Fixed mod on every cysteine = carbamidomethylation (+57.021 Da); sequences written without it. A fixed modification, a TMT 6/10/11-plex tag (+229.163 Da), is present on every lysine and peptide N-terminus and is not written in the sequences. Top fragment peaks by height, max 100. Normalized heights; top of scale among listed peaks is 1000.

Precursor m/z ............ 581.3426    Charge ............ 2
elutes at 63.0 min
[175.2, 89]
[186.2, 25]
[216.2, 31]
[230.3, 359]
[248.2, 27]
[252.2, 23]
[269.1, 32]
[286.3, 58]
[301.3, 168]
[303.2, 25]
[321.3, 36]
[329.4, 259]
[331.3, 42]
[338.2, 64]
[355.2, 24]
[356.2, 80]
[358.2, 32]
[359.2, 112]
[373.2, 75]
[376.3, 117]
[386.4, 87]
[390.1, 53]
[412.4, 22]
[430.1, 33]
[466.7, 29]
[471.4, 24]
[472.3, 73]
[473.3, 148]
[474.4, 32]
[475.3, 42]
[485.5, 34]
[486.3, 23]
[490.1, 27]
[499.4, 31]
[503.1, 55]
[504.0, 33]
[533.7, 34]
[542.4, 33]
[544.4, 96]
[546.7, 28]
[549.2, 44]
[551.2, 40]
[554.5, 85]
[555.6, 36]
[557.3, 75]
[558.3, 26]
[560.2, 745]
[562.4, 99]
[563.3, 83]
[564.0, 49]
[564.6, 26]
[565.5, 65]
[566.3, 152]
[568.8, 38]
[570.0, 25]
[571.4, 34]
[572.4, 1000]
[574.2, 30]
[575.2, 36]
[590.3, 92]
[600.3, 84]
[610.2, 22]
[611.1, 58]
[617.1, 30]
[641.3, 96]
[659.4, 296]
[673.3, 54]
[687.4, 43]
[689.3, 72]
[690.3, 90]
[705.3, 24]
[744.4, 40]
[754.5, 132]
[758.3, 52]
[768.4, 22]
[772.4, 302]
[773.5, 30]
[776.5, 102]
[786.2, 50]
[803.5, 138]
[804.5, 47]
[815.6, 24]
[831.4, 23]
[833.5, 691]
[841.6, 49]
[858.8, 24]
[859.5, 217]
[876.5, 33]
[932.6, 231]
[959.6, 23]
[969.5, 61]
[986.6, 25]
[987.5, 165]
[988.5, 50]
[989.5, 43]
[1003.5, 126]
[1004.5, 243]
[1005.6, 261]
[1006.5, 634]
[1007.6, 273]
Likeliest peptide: VGSVSLSQR
Posterior probability: 0.99
Alternative assignments: nothing close
PTMs: only the fixed ones; Elemental formula: C46[13C]4H89N14[15N]O16; Calculated monoisotopic mass: 1160.6716 Da; Precursor error: -0.8 ppm; Matched intensity: 38%; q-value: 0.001; Protein: NAD(+) synthase (glutamine-hydrolyzing) (PAPYR_5940, A0ABQ8UGK2); Position in protein: 734-742; Organism: Paratrimastix pyriformis; Stretches of unproven order: none
Ions assigned: 175.2 is y1; 301.3 is a1; 303.2 is y2; 373.2 is y3-NH3; 386.4 is b2; 473.3 is b3; 474.4 is b3 iso1; 572.4 is precursor-H2O^2; 590.3 is y5; 641.3 is b5-H2O; 659.4 is b5; 689.3 is y6; 754.5 is b6-H2O; 772.4 is b6; 773.5 is b6 iso1; 776.5 is y7; 833.5 is y8; 859.5 is b7; 969.5 is b8-H2O; 987.5 is b8; 988.5 is b8 iso1

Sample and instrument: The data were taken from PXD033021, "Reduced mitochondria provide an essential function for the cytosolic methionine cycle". Sampled organism(s): Paratrimastix pyriformis. Sample details: material: cells; tmt channels: differential centrifugation subcellular fractions (LOPIT). Digestion protease: trypsin. Measured on Orbitrap Fusion (CID). Fragment masses are of low resolution, good to about 0.5 m/z.